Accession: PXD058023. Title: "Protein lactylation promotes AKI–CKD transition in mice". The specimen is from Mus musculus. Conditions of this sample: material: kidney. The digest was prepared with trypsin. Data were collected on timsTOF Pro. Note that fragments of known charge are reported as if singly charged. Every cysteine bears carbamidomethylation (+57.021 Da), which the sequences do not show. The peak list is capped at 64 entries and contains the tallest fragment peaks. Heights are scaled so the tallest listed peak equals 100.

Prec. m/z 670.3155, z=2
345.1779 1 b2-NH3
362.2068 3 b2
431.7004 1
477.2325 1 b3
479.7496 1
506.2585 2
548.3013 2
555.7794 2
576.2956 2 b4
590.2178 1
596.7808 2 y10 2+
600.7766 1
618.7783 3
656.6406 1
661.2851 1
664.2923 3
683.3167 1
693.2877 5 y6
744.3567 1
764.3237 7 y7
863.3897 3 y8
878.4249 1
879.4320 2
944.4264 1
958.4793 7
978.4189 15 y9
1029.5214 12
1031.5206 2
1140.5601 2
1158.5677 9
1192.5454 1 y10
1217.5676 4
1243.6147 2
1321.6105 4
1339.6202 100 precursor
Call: FK(+86.04)DVAGCEEAK - 0.90
Molecular formula: C57H90N14O21S
Precursor mass error: +2.9 ppm
Matched intensity: 68%
Cleavages seen: 5 of 10
Protein match: Mitochondrial inner membrane m-AAA protease component AFG3L2 (Afg3l2, Q8JZQ2)
Residues: 306-316
Neutral mass: 1338.616 Da
Order not shown by the fragments: G6-K11